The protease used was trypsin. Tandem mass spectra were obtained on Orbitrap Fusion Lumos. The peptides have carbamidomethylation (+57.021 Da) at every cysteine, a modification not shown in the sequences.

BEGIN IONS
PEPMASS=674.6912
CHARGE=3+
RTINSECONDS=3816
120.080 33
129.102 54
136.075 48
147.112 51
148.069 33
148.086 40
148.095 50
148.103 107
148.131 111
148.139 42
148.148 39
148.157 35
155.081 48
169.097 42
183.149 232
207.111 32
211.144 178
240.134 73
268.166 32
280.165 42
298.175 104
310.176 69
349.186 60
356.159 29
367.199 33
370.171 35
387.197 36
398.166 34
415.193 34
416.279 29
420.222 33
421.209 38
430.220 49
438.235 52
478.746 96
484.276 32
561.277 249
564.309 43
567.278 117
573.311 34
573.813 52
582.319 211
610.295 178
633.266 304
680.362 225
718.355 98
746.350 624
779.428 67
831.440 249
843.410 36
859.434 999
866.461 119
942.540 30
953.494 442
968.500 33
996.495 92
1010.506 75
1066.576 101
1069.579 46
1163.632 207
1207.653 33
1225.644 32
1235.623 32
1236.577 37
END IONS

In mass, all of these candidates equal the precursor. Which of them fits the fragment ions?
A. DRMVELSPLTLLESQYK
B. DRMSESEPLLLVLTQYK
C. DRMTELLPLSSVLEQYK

C
Count of matched b and y ions: 3 for A, 3 for B and 17 for C.

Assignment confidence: 99%
Peak labels:
m/z 129.102: y1-H2O
m/z 136.075: Imm-Y
m/z 147.112: y1
m/z 183.149: LP-CO internal
m/z 211.144: LP internal
m/z 280.165: PLS-H2O internal
m/z 298.175: PLS internal
m/z 310.176: y2
m/z 420.222: y3-H2O
m/z 421.209: y3-NH3
m/z 430.220: b7²⁺
m/z 438.235: y3
m/z 478.746: b8²⁺
m/z 484.276: PLSSV internal
m/z 567.278: y4
m/z 573.311: y10-H2O²⁺
m/z 582.319: y10²⁺
m/z 633.266: b5
m/z 680.362: y5
m/z 718.355: a6
m/z 746.350: b6
m/z 779.428: y6
m/z 831.440: a7
m/z 859.434: b7
m/z 866.461: y7
m/z 953.494: y8
m/z 1066.576: y9
m/z 1069.579: b9
m/z 1163.632: y10